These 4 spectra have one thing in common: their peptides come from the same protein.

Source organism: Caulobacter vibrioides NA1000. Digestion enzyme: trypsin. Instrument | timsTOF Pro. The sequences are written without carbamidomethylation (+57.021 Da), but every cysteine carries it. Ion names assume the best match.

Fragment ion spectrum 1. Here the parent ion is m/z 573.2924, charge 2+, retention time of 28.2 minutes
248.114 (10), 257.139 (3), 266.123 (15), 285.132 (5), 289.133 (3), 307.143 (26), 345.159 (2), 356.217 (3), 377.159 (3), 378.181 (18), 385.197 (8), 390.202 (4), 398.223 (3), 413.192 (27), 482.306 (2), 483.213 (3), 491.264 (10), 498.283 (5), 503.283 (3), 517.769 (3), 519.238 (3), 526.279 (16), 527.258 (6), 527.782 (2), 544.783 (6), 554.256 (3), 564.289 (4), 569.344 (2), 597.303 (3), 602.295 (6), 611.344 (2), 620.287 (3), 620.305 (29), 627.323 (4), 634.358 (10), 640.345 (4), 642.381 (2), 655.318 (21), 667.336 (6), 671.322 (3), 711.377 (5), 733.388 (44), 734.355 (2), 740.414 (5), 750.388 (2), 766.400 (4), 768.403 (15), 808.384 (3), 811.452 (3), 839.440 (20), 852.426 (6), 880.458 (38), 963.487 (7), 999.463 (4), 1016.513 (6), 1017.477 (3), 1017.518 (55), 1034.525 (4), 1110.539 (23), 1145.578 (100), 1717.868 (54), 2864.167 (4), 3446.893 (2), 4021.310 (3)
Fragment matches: 1145.578: precursor, 1017.518: y8, 733.388: y6, 880.458: y7, 620.305: y5, 413.192: b4, 307.143: y2, 655.318: b6, 839.440: b8, 378.181: y3, 526.279: b5, 768.403: b7, 266.123: b3, 491.264: y4, 248.114: b3-H2O, 385.197: a4, 527.258: int(HFIE), 602.295: y5-H2O, 544.783: y9^2+, 285.132: int(HF), 498.283: a5, 564.289: precursor-H2O^2+, 999.463: b9, 390.202: int(FIE), 627.323: a6, 356.217: int(IEL), 503.283: int(FIEL), 257.139: int(HF-CO), 289.133: y2-H2O, 750.388: b7-H2O, 345.159: int(LAC)
Rank 1: GAHFIELACK, probability 0.99

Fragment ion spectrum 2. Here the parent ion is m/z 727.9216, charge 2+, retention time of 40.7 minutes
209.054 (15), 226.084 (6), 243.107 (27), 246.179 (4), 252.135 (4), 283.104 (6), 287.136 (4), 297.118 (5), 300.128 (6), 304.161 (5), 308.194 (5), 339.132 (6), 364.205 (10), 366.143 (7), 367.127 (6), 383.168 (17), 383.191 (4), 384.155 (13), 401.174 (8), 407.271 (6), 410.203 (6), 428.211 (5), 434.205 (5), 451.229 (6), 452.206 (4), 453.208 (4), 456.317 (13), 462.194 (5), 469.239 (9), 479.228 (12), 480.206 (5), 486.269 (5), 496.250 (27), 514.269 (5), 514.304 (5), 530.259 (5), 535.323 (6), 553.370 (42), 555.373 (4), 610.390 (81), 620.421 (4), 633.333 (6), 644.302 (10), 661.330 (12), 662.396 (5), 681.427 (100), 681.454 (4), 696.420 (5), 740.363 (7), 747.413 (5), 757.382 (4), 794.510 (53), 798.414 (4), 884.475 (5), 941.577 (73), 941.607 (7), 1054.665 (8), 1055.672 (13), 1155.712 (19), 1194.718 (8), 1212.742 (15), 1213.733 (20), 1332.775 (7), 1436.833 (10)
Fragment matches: 681.427: y7, 610.390: y6, 941.577: y9, 794.510: y8, 553.370: y5, 243.107: b2, 496.250: b5-H2O, 1155.712: y11, 383.168: b4-H2O, 1212.742: y12, 384.155: b4-NH3, 456.317: y4, 661.330: b6, 644.302: b6-NH3, 401.174: b4, 1194.718: y12-H2O, 1054.665: y10, 226.084: b2-NH3, 283.104: b3-NH3, 633.333: a6, 300.128: b3, 308.194: int(PPL), 514.269: b5, 486.269: a5, 252.135: int(GPP), 757.382: b7-NH3, 287.136: int(QGT), 246.179: y2
Rank 1: NQGTIFLAGPPLVK, probability 0.99

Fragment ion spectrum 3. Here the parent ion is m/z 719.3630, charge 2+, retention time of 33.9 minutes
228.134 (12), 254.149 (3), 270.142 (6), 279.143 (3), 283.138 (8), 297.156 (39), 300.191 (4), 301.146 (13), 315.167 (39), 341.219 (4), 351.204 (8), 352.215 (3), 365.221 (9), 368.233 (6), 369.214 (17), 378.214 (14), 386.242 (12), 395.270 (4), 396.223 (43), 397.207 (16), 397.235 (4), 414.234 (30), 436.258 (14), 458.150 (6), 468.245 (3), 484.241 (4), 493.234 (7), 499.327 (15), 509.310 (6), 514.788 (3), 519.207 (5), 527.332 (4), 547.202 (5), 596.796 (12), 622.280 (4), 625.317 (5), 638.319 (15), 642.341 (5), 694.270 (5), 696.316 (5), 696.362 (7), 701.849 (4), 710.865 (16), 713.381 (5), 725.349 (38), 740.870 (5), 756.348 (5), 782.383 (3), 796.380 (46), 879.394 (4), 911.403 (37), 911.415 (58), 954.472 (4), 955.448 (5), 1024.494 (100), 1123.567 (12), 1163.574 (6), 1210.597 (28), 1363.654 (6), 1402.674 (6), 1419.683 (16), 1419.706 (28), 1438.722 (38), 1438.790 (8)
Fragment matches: 1024.494: y10, 911.415: y9, 796.380: y8, 396.223: b4-H2O, 297.156: b3-H2O, 315.167: b3, 725.349: y7, 414.234: b4, 1210.597: y12, 710.865: precursor-NH3^2+, 397.207: b4-NH3, 638.319: y6, 436.258: y4, 228.134: b2, 596.796: y12-H2O^2+, 386.242: a4, 1123.567: y11, 365.221: y3, 696.362: b7-NH3, 509.310: b5-H2O, 625.317: b6-NH3, 642.341: b6, 713.381: b7, 300.191: int(SVI)
Rank 1: LNSVIDASSDAFAK, probability 0.99

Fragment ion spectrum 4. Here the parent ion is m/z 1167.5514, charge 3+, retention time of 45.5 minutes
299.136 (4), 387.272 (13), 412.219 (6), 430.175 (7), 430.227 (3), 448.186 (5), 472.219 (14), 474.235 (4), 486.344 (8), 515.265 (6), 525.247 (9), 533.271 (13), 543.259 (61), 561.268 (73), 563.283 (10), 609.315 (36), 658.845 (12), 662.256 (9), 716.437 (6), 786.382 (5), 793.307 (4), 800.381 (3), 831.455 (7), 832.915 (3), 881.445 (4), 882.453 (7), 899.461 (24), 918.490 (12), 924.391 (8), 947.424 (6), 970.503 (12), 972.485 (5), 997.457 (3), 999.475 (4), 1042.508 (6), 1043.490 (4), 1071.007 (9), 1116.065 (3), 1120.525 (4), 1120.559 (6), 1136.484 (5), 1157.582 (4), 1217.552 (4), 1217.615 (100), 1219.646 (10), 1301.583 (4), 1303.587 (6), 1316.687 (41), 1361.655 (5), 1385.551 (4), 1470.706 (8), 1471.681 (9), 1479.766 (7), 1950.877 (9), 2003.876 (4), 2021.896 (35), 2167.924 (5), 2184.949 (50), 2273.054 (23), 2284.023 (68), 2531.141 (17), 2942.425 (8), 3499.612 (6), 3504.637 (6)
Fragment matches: 1217.615: y11, 561.268: b6, 2284.023: b23, 543.259: b6-H2O, 2184.949: b22, 1316.687: y12, 609.315: y11^2+, 2021.896: b21, 899.461: b9, 2531.141: y24, 387.272: y3, 658.845: y12^2+, 970.503: b10, 918.490: y8, 1950.877: b20, 1071.007: y21^2+, 486.344: y4, 1470.706: y28^2+, 831.455: y7, 430.175: b5-H2O, 882.453: b9-NH3, 1479.766: y13, 1120.559: y10, 716.437: y6, 1042.508: y20^2+, 786.382: b8, 2167.924: b22-NH3, 448.186: b5, 2003.876: b21-H2O, 1301.583: y25^2+, 881.445: b9-H2O, 832.915: y16^2+
Rank 1: MSAASIPQIACVMGSCTAGGAYVPAMSDETVIVR, probability 0.99

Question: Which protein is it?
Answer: Methylcrotonyl-CoA carboxylase carboxyl transferase subunit (CCNA_02252, A0A0H3CBL1).

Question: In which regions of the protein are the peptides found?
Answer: LNSVIDASSDAFAK (4-17), MSAASIPQIACVMGSCTAGGAYVPAMSDETVIVR (173-206), NQGTIFLAGPPLVK (207-220), GAHFIELACK (356-365).

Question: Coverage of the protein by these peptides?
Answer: The covered part amounts to 72 of 530 residues (14%).